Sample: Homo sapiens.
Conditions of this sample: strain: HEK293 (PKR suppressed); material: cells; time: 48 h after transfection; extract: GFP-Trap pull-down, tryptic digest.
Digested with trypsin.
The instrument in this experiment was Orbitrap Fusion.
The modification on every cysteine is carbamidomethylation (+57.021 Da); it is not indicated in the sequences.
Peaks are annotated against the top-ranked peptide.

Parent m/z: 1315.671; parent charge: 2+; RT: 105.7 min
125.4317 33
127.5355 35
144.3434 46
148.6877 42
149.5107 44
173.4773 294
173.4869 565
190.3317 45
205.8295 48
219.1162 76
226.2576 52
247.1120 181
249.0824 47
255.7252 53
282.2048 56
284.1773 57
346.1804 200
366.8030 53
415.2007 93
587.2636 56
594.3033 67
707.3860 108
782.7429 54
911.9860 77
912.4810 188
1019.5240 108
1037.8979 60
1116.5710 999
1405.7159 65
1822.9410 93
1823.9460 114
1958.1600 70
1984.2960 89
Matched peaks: [(1019.5240, "y9"), (1116.5710, "y10"), (1822.9410, "y16"), (911.9860, "y16++"), (247.1120, "b2"), (346.1804, "b3"), (415.2007, "b4-H2O"), (219.1162, "a2"), (594.3033, "int. PPVNW"), (707.3860, "int. PPVNWL"), (1823.9460, "y16 iso1")]
Peptide call: M(+15.99)VVSIFDPPVNWLPPGYVVNQDK 60%